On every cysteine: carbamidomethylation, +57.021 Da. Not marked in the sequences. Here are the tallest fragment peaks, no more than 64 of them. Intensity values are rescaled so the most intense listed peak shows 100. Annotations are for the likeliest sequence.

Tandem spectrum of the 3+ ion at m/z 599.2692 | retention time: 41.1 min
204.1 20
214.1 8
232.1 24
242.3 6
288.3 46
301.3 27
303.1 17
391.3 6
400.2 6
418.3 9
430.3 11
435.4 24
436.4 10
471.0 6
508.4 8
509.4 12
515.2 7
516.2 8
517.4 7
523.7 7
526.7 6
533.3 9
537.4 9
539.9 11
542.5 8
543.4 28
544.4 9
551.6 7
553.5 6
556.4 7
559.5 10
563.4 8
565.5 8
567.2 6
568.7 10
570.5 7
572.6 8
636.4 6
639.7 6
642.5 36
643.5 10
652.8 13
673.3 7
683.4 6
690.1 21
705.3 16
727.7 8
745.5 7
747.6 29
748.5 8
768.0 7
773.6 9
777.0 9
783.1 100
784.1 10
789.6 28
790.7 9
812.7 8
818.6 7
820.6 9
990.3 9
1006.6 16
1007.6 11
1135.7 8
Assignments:
301.3,y3 +GPK
430.3,y4 +E
543.4,y5 +L
642.5,y6 +V
789.6,y7 +F
1006.6,y9 +GC
1135.7,y10 +E
690.1,y12^2+ +DK
747.6,y13^2+ +D
783.1,y14^2+ +A
818.6,y15^2+ +A
232.1,b2 +CA
303.1,b3 +A
418.3,b4 +D
533.3,b5 +D
777.0,b14^2+
559.5,y10-H2O^2+
214.1,b2-H2O
400.2,b4-H2O
515.2,b5-H2O
768.0,b14-H2O^2+
204.1,a2
568.7,y10^2+ or b10-H2O^2+
544.4,y5 isotope
643.5,y6 isotope
790.7,y7 isotope
1007.6,y9 isotope
What it could be:
#1 CAADDKEGCFVLEGPK (firm)
Mods: only the fixed ones
Monoisotopic mass: 1794.7917 Da
Mass error: -3.3 ppm
Cleavages seen: 13 of 15
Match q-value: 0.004
Measured neutral mass: 1794.786 Da

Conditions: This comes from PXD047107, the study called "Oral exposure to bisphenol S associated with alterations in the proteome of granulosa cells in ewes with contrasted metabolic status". organism=Ovis aries. The sample: strain: Ile-de-France; material: granulosa cells from preovulatory follicles; fraction: gel band 2. Digested with trypsin. Note that the instrument was LTQ Orbitrap Velos. Fragments were measured at unit resolution, so match them within 0.5 m/z.